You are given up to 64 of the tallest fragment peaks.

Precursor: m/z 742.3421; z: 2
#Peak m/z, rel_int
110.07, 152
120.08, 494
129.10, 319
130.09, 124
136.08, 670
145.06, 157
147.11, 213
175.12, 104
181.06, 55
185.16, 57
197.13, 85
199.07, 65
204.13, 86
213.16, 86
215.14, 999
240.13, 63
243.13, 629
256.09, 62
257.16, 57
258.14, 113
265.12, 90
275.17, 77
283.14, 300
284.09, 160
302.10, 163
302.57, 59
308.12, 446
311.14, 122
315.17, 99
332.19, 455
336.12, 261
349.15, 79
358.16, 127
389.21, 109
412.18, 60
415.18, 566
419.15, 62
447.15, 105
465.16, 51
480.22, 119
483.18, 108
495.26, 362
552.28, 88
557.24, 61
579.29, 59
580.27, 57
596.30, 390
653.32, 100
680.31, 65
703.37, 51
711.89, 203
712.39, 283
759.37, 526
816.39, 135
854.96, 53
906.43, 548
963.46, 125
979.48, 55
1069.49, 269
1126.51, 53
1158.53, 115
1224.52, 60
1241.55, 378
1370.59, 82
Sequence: LED[Carbamidomethyl]YFYTYGQK, likely, 75%
Annotated peaks:
  120.08 immonium F
  129.10 y1-H2O
  130.09 y1-NH3
  136.08 immonium Y
  147.11 y1
  215.14 a2
  243.13 b2
  257.16 y2-H2O
  258.14 y2-NH3
  265.12 int(YT)
  275.17 y2
  283.14 int(YF-CO)
  284.09 int(ED[Carbamidomethyl]-H2O)
  302.10 int(ED[Carbamidomethyl])
  308.12 int(D[Carbamidomethyl]Y-CO)
  311.14 int(YF)
  315.17 y3-NH3
  332.19 y3
  336.12 int(D[Carbamidomethyl]Y)
  349.15 int(YGQ)
  412.18 int(FYT)
  415.18 b3
  447.15 int(ED[Carbamidomethyl]Y-H2O)
  465.16 int(ED[Carbamidomethyl]Y)
  483.18 int(D[Carbamidomethyl]YF)
  495.26 y4
  596.30 y5
  759.37 y6
  906.43 y7
  1069.49 y8
  1224.52 y9-NH3
  1241.55 y9
  1370.59 y10

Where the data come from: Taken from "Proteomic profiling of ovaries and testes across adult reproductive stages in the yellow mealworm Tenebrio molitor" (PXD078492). The analysed material came from Tenebrio molitor. Sample details: material: ovary; time: 1 days post-eclosion. The digesting enzyme was trypsin. The peptide ions were fragmented by HCD; the mass spectrometer was Q Exactive HF.